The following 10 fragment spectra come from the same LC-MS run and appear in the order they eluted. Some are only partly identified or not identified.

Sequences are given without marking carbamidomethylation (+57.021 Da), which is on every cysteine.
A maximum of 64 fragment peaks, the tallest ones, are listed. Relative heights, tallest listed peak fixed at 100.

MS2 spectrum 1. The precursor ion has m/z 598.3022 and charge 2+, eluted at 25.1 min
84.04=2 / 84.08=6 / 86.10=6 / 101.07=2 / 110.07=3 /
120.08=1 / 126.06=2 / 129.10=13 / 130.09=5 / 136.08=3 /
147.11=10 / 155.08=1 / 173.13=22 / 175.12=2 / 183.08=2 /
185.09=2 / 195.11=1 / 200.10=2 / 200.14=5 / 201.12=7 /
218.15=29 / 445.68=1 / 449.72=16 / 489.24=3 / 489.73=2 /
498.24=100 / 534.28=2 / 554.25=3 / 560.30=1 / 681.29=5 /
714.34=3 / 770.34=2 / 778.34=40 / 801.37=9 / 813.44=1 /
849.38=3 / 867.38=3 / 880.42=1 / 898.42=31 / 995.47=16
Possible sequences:
1) SLPPSNLN[Ammonia-loss]GDAK (prob. 35%)
2) SLPPSN[Ammonia-loss]LNGDAK (prob. 35%)
3) anything else (prob. 30%)
Peaks accounted for, taking the likeliest candidate:
y(1)+	147.11
y(2)+	218.15
y(7)+	714.34
y(8)+	801.37
y(9)+	898.42
y(9)++	449.72
y(10)+	995.47
y(10)++	498.24
b(2)+	201.12
y(1)-H2O+	129.10
y(1)-NH3+	130.09
y(2)-H2O+	200.14
y(9)-H2O+	880.42
y(10)-H2O++	489.24
y(10)-NH3++	489.73
a(2)+	173.13
internal PS	185.09
internal PP	195.11
Imm-K-NH3	84.08
Imm-L/I	86.10

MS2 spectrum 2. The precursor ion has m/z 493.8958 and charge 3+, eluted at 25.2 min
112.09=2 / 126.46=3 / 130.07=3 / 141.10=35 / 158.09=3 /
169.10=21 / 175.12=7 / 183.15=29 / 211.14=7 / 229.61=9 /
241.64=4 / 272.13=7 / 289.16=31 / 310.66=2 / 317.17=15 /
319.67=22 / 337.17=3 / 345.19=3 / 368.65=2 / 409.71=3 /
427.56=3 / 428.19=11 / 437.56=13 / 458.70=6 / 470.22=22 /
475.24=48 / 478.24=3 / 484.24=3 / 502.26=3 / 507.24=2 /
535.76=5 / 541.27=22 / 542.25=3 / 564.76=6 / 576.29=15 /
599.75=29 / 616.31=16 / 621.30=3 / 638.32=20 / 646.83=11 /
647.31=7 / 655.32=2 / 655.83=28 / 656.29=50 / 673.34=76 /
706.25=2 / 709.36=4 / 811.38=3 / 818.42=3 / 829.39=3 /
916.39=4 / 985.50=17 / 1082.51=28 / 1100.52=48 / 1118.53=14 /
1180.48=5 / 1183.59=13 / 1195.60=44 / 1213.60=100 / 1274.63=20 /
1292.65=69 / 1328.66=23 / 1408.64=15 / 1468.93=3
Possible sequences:
1) APIDRSS[Phospho]PTWGGR (prob. 75%)
2) APIDRS[Phospho]SPTWGGR (prob. 20%)
Peaks accounted for, taking the likeliest candidate:
y(1)+	175.12
y(3)+	289.16
y(4)+	475.24
y(5)+	576.29
y(6)+	673.34
y(6)++	337.17
y(10)++	599.75
y(11)++	656.29
y(12)+	1408.64
y(12)+++	470.22
b(2)+	169.10
y(1)-NH3+	158.09
y(3)-NH3+	272.13
y(4)-NH3++	229.61
y(6)-H2O+	655.32
y(8)-H3PO4+	829.39
y(9)-H3PO4+	985.50
y(10)-H3PO4+	1100.52
y(10)-H2O+	1180.48
y(11)-H3PO4+	1213.60
y(12)-H3PO4++	655.83
b(7)-H3PO4+	709.36
a(2)+	141.10
internal PI-CO	183.15
internal PI	211.14
Imm-R-NH3	112.09

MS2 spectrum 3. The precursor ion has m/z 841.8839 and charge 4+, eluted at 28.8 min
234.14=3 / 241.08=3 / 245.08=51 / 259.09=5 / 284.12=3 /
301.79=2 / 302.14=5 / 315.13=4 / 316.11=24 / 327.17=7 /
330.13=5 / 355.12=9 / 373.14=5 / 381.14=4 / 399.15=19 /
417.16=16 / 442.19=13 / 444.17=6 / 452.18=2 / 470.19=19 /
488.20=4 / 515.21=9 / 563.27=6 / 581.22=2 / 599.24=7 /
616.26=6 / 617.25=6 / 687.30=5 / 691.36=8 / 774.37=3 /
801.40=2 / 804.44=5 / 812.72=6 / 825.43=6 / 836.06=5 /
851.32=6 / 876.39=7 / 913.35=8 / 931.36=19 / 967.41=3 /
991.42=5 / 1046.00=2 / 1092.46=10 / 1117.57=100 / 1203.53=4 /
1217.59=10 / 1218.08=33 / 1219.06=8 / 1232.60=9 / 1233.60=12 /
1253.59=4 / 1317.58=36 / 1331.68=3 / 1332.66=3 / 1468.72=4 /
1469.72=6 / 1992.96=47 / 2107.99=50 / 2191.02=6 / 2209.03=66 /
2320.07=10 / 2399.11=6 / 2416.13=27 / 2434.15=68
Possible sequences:
1) DEATAEENAPQTN[Deamidated]GTTQHHVDPSEIKEEASK (prob. 85%)
2) anything else (prob. 15%)
Matched intensity: 79%; Backbone bonds with an ion: 17 of 30; Order not fixed by the main ion series: D1-E2, E7-A9, P10-Q11, G14-H18, P22-E24, E27-A29, S30-K31
Peaks accounted for:
y(2)+	234.14
y(5)+	563.27
y(6)+	691.36
y(7)+	804.44
y(10)+	1117.57
y(11)+	1232.60
y(12)+	1331.68
y(13)+	1468.72
y(18)+	1992.96
y(19)+	2107.99
y(20)+	2209.03
y(22)+	2434.15
y(22)++	1217.59
b(2)+	245.08
b(3)+	316.11
b(4)+	417.16
b(5)+	488.20
b(6)+	617.25
b(9)+	931.36
y(19)-NH3++	1046.00
y(20)-H2O+	2191.02
y(21)-NH3+	2320.07
y(22)-H2O+	2416.13
b(4)-H2O+	399.15
b(5)-H2O+	470.19
b(6)-H2O+	599.24
b(9)-H2O+	913.35
internal EE-H2O	241.08
internal EE	259.09
internal EAT-H2O	284.12
internal EAT	302.14
internal ENA	315.13
internal PQT	327.17
internal AEE	330.13
internal EEN-H2O	355.12
internal EEN	373.14
internal PQTN[Deamidated]	442.19
internal AEEN	444.17
y(11)+ 13C	1233.60
y(13)+ 13C	1469.72

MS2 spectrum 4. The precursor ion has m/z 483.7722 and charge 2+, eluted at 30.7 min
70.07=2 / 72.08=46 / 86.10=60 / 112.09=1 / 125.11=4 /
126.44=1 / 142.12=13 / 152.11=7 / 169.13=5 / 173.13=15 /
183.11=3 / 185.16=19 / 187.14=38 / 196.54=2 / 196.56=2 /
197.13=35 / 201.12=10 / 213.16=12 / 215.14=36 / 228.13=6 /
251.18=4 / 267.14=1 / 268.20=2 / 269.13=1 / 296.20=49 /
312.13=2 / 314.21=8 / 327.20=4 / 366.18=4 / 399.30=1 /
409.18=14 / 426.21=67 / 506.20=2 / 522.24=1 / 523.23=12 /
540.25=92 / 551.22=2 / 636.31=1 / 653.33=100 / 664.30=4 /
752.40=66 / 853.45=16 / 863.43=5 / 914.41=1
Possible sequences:
1) LTVLNPN[Ammonia-loss]GR (prob. 70%)
2) anything else (prob. 30%)
Peaks accounted for:
y(4)+	426.21
y(5)+	540.25
y(6)+	653.33
y(7)+	752.40
y(8)+	853.45
b(2)+	215.14
b(3)+	314.21
y(3)-NH3+	312.13
y(4)-NH3+	409.18
y(5)-NH3+	523.23
y(6)-NH3+	636.31
b(2)-H2O+	197.13
b(3)-H2O+	296.20
a(2)+	187.14
internal TV-CO	173.13
internal TV-H2O	183.11
internal VL-CO	185.16
internal TV	201.12
internal VL	213.16
internal LN	228.13
internal VLN	327.20
Imm-P	70.07
Imm-V	72.08
Imm-L/I	86.10
Imm-R-NH3	112.09

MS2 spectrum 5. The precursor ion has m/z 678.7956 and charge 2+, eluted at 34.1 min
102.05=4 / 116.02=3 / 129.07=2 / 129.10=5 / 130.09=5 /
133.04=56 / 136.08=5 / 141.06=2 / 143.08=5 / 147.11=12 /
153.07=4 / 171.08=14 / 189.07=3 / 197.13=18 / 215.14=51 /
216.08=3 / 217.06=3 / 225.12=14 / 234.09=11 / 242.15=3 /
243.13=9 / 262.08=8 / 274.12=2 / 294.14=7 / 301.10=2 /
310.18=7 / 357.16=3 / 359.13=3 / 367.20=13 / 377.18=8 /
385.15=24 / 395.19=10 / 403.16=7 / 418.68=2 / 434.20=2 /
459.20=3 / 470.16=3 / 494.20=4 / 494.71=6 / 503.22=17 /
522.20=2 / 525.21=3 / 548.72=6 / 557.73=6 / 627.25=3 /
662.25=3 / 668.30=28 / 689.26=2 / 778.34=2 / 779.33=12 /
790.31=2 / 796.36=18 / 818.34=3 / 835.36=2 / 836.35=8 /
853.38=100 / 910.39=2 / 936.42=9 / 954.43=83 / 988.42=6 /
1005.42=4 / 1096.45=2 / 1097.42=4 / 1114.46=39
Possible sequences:
1) ELCTGQN[Ammonia-loss]GFGYK (prob. 70%)
2) anything else (prob. 30%)
Peaks accounted for:
y(1)+	147.11
y(2)+	310.18
y(3)+	367.20
y(6)+	668.30
y(7)+	796.36
y(8)+	853.38
y(9)+	954.43
y(10)+	1114.46
y(10)++	557.73
b(2)+	243.13
b(3)+	403.16
y(1)-H2O+	129.10
y(1)-NH3+	130.09
y(7)-NH3+	779.33
y(8)-NH3+	836.35
y(8)-NH3++	418.68
y(9)-H2O+	936.42
y(10)-H2O+	1096.45
y(10)-H2O++	548.72
b(2)-H2O+	225.12
b(3)-H2O+	385.15
a(1)+	102.05
a(2)+	215.14
internal CT-CO	234.09
internal CT	262.08
internal LC	274.12
internal N[Ammonia-loss]GFG	359.13
Imm-C(cam)	133.04
Imm-Y	136.08

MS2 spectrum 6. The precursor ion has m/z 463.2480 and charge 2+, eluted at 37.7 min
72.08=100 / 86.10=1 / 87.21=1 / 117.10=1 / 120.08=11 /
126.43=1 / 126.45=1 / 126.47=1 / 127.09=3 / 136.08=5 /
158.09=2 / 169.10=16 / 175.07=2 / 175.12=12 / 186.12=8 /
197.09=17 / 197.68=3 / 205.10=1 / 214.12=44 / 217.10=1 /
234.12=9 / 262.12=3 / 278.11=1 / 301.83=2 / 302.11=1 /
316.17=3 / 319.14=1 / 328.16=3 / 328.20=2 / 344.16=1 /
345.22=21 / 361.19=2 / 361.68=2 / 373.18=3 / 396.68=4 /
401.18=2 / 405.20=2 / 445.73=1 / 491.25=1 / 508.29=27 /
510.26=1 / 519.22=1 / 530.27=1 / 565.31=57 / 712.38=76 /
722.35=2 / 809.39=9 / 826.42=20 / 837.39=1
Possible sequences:
1) VNFGYGIR (prob. 99%)
Matched intensity: 89%; Backbone bonds with an ion: 6 of 7; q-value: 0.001; Order not fixed by the main ion series: G6-I7
Peaks accounted for:
y(1)+	175.12
y(3)+	345.22
y(4)+	508.29
y(5)+	565.31
y(6)+	712.38
y(7)+	826.42
b(2)+	214.12
b(3)+	361.19
y(1)-NH3+	158.09
y(3)-NH3+	328.20
y(7)-NH3+	809.39
y(7)-NH3++	405.20
b(2)-NH3+	197.09
b(3)-NH3+	344.16
b(4)-NH3+	401.18
a(2)+	186.12
internal FG	205.10
internal NF-CO	234.12
internal NF	262.12
internal GYG	278.11
internal NFG	319.14
Imm-V	72.08
Imm-L/I	86.10
Imm-F	120.08
Imm-Y	136.08

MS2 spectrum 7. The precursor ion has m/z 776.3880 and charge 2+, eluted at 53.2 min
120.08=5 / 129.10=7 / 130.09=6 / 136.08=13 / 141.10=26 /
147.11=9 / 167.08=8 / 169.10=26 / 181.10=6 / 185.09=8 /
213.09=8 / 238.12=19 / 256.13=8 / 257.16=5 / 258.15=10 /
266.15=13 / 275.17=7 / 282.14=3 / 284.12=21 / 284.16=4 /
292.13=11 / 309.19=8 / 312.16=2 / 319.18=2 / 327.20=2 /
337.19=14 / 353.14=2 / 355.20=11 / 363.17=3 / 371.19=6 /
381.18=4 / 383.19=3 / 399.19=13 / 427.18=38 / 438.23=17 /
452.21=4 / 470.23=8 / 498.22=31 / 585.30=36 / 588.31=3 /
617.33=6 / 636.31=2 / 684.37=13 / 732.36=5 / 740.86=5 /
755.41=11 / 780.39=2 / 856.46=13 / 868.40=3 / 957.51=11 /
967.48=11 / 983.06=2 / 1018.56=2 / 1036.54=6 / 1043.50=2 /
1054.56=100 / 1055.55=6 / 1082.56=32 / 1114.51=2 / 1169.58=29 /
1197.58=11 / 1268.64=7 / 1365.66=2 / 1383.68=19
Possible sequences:
1) APS[Formyl]VDPTTAVFYQK (prob. 50%)
2) anything else (prob. 50%)
Peaks accounted for:
y(1)+	147.11
y(2)+	275.17
y(3)+	438.23
y(4)+	585.30
y(5)+	684.37
y(6)+	755.41
y(7)+	856.46
y(8)+	957.51
y(9)+	1054.56
y(10)+	1169.58
y(11)+	1268.64
y(12)+	1383.68
y(13)++	740.86
b(2)+	169.10
b(3)+	284.12
b(4)+	383.19
b(5)+	498.22
b(9)+	868.40
b(10)+	967.48
y(1)-H2O+	129.10
y(1)-NH3+	130.09
y(2)-H2O+	257.16
y(2)-NH3+	258.15
y(9)-H2O+	1036.54
y(12)-H2O+	1365.66
y(13)-NH3++	732.36
a(2)+	141.10
a(3)+	256.13
a(4)+	355.20
a(5)+	470.23
internal PS[Formyl]-CO	185.09
internal PS[Formyl]	213.09
internal YQ	292.13
internal PS[Formyl]V	312.16
internal PTTA	371.19
internal PS[Formyl]VD	427.18
internal PTTAVF	617.33
Imm-F	120.08
Imm-Y	136.08

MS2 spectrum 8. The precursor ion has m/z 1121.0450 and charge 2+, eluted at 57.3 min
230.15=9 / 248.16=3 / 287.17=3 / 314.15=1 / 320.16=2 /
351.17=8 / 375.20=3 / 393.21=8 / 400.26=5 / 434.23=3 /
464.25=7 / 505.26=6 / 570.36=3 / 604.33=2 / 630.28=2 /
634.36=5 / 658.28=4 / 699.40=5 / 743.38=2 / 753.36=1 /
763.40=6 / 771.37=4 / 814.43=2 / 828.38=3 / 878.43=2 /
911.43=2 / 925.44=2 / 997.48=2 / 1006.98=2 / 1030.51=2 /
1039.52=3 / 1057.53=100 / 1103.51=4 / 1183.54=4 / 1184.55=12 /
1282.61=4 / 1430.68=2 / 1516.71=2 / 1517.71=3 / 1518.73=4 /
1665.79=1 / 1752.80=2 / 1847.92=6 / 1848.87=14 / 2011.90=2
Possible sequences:
1) TKYPSFSFVGEETYVAGETK selected as M+1 (prob. 99%)
Matched intensity: 60%; Backbone bonds with an ion: 10 of 19; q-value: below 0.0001; Order not fixed by the main ion series: T1-K2, P4-F6, S7-F8, G10-E11, E12-Y14, G17-E18, T19-K20
Peaks accounted for:
y(2)+	248.16
y(4)+	434.23
y(5)+	505.26
y(6)+	604.33
y(9)+	997.48
y(11)+	1183.54
y(12)+	1282.61
y(14)+	1516.71
b(2)+	230.15
b(3)+	393.21
b(9)+	1057.53
b(3)-H2O+	375.20
b(9)-H2O+	1039.52
y(11)+ 13C	1184.55
y(14)+ 13C	1517.71

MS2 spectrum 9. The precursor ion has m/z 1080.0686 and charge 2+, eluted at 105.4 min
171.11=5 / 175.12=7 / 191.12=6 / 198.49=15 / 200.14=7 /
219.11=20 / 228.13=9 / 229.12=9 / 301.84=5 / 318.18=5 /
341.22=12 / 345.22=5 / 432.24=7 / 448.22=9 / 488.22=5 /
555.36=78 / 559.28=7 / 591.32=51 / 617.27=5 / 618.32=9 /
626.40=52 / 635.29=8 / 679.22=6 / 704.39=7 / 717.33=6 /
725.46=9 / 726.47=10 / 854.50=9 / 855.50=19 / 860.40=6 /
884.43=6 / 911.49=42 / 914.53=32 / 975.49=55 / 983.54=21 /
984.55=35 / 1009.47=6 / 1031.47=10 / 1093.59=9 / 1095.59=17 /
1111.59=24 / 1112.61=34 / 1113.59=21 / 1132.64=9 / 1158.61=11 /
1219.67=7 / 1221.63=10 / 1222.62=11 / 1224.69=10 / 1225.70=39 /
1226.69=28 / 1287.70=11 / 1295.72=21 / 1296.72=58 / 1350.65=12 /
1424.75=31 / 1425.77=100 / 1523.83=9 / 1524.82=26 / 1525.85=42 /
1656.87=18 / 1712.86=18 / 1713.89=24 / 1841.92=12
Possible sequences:
1) FAVEGMVEALQEEVAPLGIR selected as M+1 (prob. 99%)
Matched intensity: 38%; Backbone bonds with an ion: 14 of 19; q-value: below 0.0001; Order not fixed by the main ion series: F1-A2, E4-M6, P16-L17, G18-I19
Peaks accounted for:
y(1)+	175.12
y(3)+	345.22
y(5)+	555.36
y(6)+	626.40
y(7)+	725.46
y(8)+	854.50
y(9)+	983.54
y(10)+	1111.59
y(11)+	1224.69
y(12)+	1295.72
y(13)+	1424.75
y(14)+	1523.83
b(2)+	219.11
b(3)+	318.18
b(6)+	635.29
y(10)-H2O+	1093.59
b(6)-H2O+	617.27
a(2)+	191.12
y(8)+ 13C	855.50
y(9)+ 13C	984.55
y(12)+ 13C	1296.72
y(14)+ 13C	1524.82

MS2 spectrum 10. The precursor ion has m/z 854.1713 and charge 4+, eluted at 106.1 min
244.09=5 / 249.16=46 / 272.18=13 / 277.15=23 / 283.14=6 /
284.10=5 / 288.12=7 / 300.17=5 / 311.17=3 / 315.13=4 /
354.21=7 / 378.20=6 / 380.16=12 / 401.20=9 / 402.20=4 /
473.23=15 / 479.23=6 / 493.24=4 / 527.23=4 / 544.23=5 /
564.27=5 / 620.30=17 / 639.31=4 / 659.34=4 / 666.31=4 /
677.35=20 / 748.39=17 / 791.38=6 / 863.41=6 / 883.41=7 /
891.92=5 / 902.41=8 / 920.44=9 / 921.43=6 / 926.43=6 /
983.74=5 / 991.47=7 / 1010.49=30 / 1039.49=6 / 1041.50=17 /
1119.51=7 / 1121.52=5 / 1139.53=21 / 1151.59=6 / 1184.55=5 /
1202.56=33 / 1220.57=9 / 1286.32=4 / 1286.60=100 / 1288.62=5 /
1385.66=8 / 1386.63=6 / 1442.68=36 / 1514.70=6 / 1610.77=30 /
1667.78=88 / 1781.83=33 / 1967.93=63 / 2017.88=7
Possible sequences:
1) LYTDAINEAQTILWNGPAGVFEFDKFAN[Ammonia-loss]GTK (prob. 70%)
2) anything else (prob. 30%)
Peaks accounted for:
y(4)+	402.20
y(5)+	473.23
y(6)+	620.30
y(7)+	748.39
y(8)+	863.41
y(9)+	1010.49
y(10)+	1139.53
y(11)+	1286.60
y(12)+	1385.66
y(13)+	1442.68
y(15)+	1610.77
y(16)+	1667.78
y(17)+	1781.83
y(18)+	1967.93
b(2)+	277.15
b(3)+	378.20
b(4)+	493.24
b(5)+	564.27
b(6)+	677.35
b(7)+	791.38
b(8)+	920.44
b(9)+	991.47
b(10)+	1119.51
b(11)+	1220.57
y(10)-H2O+	1121.52
b(6)-H2O+	659.34
b(8)-H2O+	902.41
b(11)-H2O+	1202.56
a(2)+	249.16
internal NE	244.09
internal LW-CO	272.18
internal GPAG	283.14
internal TDA	288.12
internal LW	300.17
internal NEA	315.13
internal TDAI	401.20

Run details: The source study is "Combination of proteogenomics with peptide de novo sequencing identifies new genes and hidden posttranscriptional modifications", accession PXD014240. The sample was taken from Sordaria macrospora. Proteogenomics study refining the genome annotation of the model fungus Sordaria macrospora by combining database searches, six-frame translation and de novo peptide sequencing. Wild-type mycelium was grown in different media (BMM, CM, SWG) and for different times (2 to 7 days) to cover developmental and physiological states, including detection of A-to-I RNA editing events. The enzyme used for digestion was trypsin.